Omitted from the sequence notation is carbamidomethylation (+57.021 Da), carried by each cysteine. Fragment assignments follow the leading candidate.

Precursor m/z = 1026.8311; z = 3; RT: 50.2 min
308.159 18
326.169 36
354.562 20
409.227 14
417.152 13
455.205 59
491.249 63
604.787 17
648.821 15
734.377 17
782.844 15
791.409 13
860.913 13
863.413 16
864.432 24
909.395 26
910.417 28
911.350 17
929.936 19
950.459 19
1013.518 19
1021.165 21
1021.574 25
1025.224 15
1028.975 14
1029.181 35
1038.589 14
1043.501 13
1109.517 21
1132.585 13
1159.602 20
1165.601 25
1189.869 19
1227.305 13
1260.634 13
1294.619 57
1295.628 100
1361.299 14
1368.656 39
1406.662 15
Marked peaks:
409.23 y3 +PHR
909.40 y7
455.21 y7(2+)
604.79 y9(2+) +WI
929.94 y15(2+)
1043.50 y17(2+) +NI
1294.62 y21(2+)
491.25 b4
326.17 b3-18
1021.17 p-17(3+)
Hits: {"ETIFPYLENIPDPQVNWIPCQDPHR": 0.90}
Formula: C140H204N36O41S
Theoretical neutral mass: 3077.4705 Da
Precursor error: +0.3 ppm
Explained intensity: 33%
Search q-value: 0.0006
Observed mass: 3077.471 Da

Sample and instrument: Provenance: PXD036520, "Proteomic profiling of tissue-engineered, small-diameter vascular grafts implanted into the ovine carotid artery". Species sampled: Ovis aries. Enzyme: trypsin. Tandem mass spectra were obtained on timsTOF Pro.